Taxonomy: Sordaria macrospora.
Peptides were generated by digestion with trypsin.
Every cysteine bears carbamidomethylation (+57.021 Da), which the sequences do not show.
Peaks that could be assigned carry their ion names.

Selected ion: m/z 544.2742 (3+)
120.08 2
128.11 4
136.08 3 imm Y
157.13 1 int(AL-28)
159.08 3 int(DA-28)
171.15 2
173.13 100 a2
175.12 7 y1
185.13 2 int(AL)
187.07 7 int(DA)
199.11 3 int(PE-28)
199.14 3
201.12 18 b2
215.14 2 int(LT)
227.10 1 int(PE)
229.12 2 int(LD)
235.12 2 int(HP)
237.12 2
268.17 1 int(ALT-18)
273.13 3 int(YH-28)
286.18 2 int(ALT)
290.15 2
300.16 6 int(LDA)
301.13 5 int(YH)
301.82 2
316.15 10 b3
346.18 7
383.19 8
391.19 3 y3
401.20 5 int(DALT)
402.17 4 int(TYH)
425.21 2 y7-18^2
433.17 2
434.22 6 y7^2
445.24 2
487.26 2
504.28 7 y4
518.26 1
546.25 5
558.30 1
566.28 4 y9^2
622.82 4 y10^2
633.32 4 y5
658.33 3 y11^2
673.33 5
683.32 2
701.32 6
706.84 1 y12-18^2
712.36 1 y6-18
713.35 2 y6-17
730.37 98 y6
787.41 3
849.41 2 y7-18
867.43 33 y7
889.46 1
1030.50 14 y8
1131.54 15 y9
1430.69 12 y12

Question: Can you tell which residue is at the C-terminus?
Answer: Residue: arginine (R).

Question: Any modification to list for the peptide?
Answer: No modifications to list.

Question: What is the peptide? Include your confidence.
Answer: SLDALTYHPELSER (0.99)

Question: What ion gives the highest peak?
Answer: You are looking at a2 at m/z 173.13, which corresponds to the first 2 residues (SL), charge 1+, minus CO.

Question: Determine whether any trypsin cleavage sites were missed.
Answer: Zero missed sites.

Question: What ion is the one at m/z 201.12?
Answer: That's b2 at m/z 201.12, in other words the first 2 residues (SL), charge 1+.

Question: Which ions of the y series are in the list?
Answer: y1, y3, y4, y5, y6, y7, y8, y9, y10, y11 and y12.